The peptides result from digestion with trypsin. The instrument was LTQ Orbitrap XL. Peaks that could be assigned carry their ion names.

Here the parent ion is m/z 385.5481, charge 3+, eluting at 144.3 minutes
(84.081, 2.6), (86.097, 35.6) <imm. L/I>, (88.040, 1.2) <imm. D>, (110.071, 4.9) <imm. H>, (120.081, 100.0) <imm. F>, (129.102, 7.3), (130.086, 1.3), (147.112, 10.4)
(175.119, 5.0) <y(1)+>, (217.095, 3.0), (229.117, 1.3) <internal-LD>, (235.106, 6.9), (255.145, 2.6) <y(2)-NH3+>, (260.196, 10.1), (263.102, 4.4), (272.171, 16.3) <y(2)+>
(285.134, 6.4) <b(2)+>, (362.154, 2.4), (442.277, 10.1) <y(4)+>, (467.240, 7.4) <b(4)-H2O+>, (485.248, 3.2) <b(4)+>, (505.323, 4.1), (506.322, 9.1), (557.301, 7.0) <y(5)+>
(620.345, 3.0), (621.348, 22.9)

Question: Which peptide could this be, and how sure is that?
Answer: HFLSLDGLPR - firm

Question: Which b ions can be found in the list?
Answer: b2 and b4.

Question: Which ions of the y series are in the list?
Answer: y1, y2, y4 and y5.

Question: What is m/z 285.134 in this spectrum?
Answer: Identity of m/z 285.134: b(2)+ - the first 2 residues (HF), charge 1+.